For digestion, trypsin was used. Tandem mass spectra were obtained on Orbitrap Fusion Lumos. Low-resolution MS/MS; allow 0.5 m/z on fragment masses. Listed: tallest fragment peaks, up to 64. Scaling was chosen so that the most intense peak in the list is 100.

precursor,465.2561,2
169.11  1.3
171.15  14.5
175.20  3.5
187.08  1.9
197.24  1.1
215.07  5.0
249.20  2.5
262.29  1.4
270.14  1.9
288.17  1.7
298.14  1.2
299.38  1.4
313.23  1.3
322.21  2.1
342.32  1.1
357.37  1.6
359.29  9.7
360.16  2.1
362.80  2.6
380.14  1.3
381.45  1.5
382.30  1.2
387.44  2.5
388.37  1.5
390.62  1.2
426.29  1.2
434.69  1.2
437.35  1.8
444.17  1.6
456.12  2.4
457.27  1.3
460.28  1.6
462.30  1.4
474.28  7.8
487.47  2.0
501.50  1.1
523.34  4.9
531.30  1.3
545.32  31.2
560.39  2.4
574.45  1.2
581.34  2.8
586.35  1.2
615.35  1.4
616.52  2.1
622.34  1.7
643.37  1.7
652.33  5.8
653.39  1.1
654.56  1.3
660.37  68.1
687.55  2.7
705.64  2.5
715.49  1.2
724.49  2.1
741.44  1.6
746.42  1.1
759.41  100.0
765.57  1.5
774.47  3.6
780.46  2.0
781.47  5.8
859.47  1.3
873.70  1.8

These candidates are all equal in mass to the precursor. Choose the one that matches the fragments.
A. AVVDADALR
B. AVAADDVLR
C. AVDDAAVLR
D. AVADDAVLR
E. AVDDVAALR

AVVDADALR, choice A. b and y ion matches: 11 for A, 7 for B, 7 for C, 7 for D and 7 for E.

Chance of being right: 99%
What each peak is: 175.20 [y1 +R] | 359.29 [y3 +AL] | 474.28 [y4 +D] | 545.32 [y5 +A] | 660.37 [y6 +D] | 759.41 [y7 +V] | 171.15 [b2 +AV] | 360.16 [y3 13C]